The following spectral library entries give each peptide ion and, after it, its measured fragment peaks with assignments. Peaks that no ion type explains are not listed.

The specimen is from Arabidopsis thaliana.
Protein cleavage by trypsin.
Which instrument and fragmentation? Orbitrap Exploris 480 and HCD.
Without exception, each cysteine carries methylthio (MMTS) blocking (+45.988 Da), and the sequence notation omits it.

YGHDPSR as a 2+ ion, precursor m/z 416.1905
668.313	18 y6
611.289	9 y5
474.232	33 y4
473.177	9 b4
457.206	2 y4-NH3
455.168	2 b4-H2O
407.680	3 precursor-NH3^2
407.187	3 precursor-H2O^2
359.205	100 y3
358.152	9 b3
342.179	4 y3-NH3
341.195	5 y3-H2O
340.142	5 b3-H2O
334.660	44 y6^2
330.157	2 a3
310.116	12 int GHD
306.149	65 y5^2
297.145	1 y5-H2O^2
262.153	3 y2
253.094	22 int HD
221.093	3 b2
195.088	15 int GH
193.098	4 a2
175.119	15 y1
167.093	7 int GH-CO
136.076	44 imm Y
Match confidence: 99%

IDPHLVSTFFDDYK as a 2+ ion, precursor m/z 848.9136
1387.661	7 b12
1371.658	7 y11
1234.601	46 y10
1121.520	53 y9
1022.448	37 y8
935.416	9 y7
834.372	10 y6
735.362	38 y12^2 isotope
734.861	33 y12^2
725.858	6 y12-H2O^2
687.296	7 y5
686.834	23 y11^2 isotope
686.335	18 y11^2
675.381	7 b6
576.315	12 b5
548.317	7 a5
540.230	9 y4
463.231	19 b4
447.273	12 int PHLV
435.235	11 a4
425.204	14 y3
407.190	4 y3-H2O
378.130	4 int FDD
350.220	4 int HLV
350.148	6 int DPH
348.204	24 int PHL
310.177	38 y2
292.167	3 y2-H2O
251.151	13 int HL
235.119	100 int PH
229.119	4 b2
223.157	6 int HL-CO
207.125	16 int PH-CO
147.113	19 y1
136.076	15 imm Y
130.087	8 y1-NH3
129.103	10 y1-H2O
120.081	13 imm F
Match confidence: 99%

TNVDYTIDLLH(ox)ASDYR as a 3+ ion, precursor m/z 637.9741
1319.668	10 y11
1218.614	25 y10
1105.531	79 y9
1087.526	5 y9-H2O
990.503	32 y8
922.421	4 b8
877.418	51 y7
764.334	52 y6
747.307	22 y6-NH3
611.281	24 y5
593.260	4 b5
553.270	5 y9^2
540.243	10 y4
495.756	11 y8^2
495.259	5 int DLLH(ox)
493.230	5 int DYTI
453.209	5 y3
430.194	7 b4
413.168	8 b4-NH3
380.147	16 int DYT
362.136	18 int DYT-H2O
338.183	92 y2
330.167	11 int TID
321.157	4 y2-NH3
315.167	9 b3
298.141	5 b3-NH3
279.098	15 int DY
265.119	10 int YT
251.104	22 int DY-CO
247.109	5 int YT-H2O
237.124	7 int YT-CO
229.119	11 int ID
216.099	100 b2
215.140	8 int TI
215.103	6 int VD
214.120	4 int NV
201.124	11 int ID-CO
199.072	11 b2-NH3
198.089	5 b2-H2O
188.104	9 a2
187.145	18 int TI-CO
187.109	4 int VD-CO
186.124	9 int NV-CO
175.119	12 y1
136.076	33 imm Y
Match confidence: 90%

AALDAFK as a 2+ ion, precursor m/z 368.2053
664.368	46 y6
593.331	100 y5
447.223	4 int LDAF
371.194	9 b4
365.219	49 y3
300.156	39 int ALD
297.169	8 y5^2
294.182	48 y2
276.172	9 y2-H2O
229.119	25 int LD
201.124	4 int LD-CO
147.113	36 y1
143.082	58 b2
130.087	12 y1-NH3
129.103	45 y1-H2O
120.081	17 imm F
Match confidence: 98%

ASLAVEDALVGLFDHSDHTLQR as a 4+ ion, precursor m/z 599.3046
1425.703	23 y12
1108.517	23 y9
993.491	24 y8
976.981	35 y17^2
912.461	42 y16^2
856.432	43 y7
762.882	52 y13^2
713.348	100 y12^2
704.837	22 y12-NH3^2
704.346	17 y12-H2O^2
654.372	32 y5
628.295	28 y10^2
554.764	15 y9^2
517.308	15 y4
497.250	26 y8^2
429.199	21 int EDAL
343.200	16 b4
316.114	16 int EDA
272.160	32 b3
270.183	18 int LVG
254.151	52 b3-H2O
201.124	23 int SL
175.119	19 y1
173.129	24 int SL-CO
171.113	32 int AV
159.077	23 b2
143.118	43 int AV-CO
131.082	17 a2
120.081	22 imm F
Match confidence: 99%